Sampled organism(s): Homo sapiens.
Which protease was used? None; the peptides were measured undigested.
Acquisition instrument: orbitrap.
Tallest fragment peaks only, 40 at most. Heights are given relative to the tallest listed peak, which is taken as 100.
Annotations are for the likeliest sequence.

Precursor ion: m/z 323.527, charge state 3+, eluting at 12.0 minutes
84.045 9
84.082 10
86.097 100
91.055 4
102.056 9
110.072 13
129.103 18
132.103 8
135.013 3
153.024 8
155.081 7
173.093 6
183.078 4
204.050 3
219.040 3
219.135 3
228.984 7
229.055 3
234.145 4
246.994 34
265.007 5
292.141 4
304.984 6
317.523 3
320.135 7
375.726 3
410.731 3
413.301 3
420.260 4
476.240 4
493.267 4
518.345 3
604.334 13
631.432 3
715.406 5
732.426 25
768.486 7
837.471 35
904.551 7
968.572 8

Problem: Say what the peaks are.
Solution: 132.10 -> y1; 219.14 -> y2; 631.43 -> y5; 768.49 -> y6; 420.26 -> y7 2+; 375.73 -> b6 2+; 837.47 -> b7; 183.08 -> b2-H2O; 320.14 -> b3-H2O; 476.24 -> b4-H2O; 604.33 -> b5-H2O; 732.43 -> b6-H2O; 410.73 -> b7-NH3 2+; 102.06 -> a1; 173.09 -> a2; 317.52 -> precursor-H2O 3+; 968.57 -> precursor; 413.30 -> internal RKK; 84.05 -> immonium E-H2O; 84.08 -> immonium K-NH3; 86.10 -> immonium L/I; 110.07 -> immonium H

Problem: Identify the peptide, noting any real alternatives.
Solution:
#1 EAHRKKSL | secure, 99%

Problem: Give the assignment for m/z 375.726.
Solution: The ion b6 2+ gives the peak at m/z 375.726; it corresponds to the first 6 residues (EAHRKK), charge 2+.

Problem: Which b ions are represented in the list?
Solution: b6 and b7.

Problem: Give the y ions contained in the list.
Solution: y1, y2, y5, y6 and y7.

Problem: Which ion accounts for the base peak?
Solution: At m/z 86.097: immonium L/I, corresponding to the immonium ion of leucine or isoleucine.